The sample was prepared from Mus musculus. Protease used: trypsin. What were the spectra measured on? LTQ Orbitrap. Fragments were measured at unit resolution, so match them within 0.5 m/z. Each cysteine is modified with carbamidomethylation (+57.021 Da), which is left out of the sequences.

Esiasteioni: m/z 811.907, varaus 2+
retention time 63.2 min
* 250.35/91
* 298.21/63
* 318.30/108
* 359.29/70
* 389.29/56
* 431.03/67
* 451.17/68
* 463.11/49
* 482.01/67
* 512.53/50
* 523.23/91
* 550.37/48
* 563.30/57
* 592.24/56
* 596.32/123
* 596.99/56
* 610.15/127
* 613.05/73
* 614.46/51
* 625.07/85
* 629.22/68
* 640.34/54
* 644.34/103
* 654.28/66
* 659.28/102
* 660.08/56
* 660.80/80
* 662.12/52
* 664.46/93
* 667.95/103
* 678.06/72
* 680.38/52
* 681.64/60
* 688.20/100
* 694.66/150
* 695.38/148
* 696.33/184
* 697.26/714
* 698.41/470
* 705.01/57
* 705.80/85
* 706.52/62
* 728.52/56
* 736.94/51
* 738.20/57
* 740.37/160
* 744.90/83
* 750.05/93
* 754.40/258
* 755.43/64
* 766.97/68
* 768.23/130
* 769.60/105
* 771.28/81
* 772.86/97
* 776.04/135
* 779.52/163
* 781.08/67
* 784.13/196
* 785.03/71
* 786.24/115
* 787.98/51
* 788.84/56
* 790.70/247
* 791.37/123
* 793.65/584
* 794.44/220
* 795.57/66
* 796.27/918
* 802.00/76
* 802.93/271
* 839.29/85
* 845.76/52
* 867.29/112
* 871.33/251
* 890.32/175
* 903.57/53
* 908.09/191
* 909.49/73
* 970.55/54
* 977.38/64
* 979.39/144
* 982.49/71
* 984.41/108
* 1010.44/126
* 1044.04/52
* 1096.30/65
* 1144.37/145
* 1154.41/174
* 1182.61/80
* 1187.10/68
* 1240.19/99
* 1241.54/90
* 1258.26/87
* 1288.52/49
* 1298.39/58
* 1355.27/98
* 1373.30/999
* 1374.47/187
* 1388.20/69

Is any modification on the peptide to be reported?
Yes. On the peptide: a heavy SILAC label on K16.

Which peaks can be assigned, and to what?
451.17 b4-H2O, 523.23 y5, 592.24 y6-H2O, 610.15 y6, 613.05 b6, 694.66 y14 2+, 697.26 y7, 738.20 y15 2+, 796.27 y8, 802.93 prec-H2O 2+, 909.49 y9, 1010.44 y10, 1154.41 y12, 1241.54 y13, 1373.30 b14, 1374.47 b14 iso1

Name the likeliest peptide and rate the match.
1. FSFSGSTLVSSSADPK[+6.0201]	0.99

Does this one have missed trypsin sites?
None.